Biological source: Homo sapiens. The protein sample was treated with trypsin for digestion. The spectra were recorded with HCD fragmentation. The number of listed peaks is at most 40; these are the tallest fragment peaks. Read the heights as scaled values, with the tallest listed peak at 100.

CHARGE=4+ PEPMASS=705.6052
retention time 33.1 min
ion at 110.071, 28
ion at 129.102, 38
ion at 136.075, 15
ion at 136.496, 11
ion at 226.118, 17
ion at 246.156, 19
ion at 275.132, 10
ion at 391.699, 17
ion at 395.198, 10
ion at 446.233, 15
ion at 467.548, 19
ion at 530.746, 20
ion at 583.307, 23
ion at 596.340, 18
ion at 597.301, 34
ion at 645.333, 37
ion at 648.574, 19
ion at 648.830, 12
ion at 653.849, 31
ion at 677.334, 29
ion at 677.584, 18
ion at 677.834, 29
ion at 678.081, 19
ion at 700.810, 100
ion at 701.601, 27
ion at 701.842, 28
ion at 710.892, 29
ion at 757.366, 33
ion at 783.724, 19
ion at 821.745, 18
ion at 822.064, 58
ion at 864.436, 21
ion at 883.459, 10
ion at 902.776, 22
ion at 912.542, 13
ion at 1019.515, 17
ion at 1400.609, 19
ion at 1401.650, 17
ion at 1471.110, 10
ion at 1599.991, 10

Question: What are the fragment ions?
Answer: y2 = 246.156, y4 = 446.233, y6 = 645.333, y7^2 = 391.699, y9^2 = 530.746, y12 = 1400.609, y12^2 = 700.810, y12^3 = 467.548, y13^2 = 757.366, y20^3 = 821.745, y21^3 = 864.436, y21^4 = 648.574, y22^3 = 902.776, y22^4 = 677.334, b9^2 = 597.301, b10^2 = 653.849, b16^2 = 1019.515, internal PQ = 226.118, imm. H = 110.071, imm. Y = 136.075, y21^4+i = 648.830, y22^4+i = 677.584, y22^4+2i = 677.834, y22^4+3i = 678.081

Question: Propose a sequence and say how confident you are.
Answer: LDKDEIRHWILPQDYDHAQAEAR
Conf.: 0.90